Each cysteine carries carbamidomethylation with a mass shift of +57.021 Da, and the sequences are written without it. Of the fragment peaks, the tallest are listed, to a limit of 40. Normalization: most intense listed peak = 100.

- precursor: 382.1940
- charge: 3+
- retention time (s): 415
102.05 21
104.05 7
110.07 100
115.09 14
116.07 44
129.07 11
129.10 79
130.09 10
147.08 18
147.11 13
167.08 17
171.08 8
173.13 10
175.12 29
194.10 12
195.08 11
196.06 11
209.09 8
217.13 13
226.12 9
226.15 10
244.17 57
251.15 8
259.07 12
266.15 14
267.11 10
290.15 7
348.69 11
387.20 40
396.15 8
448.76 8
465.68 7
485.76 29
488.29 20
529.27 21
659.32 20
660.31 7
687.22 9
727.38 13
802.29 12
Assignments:
  175.12 y1 +R
  290.15 y2 +D
  387.20 y3 +P
  194.10 y3++
  727.38 y7
  485.76 y9++ +SR
  529.27 y10++ +S
  659.32 b7
  147.08 a2
Sequence: SSSRPSGVPDR
Probability: 0.99
Modified residues: none
Formula: C45H77N17O18
Theoretical neutral mass: 1143.5632 Da
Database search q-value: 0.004
Neutral mass: 1143.560 Da
Cleavage: one end was not made by the enzyme
Residues whose order the peaks leave open: S3-R4, P5-G7

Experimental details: Enzyme: trypsin. MS/MS acquired on Orbitrap Exploris 480.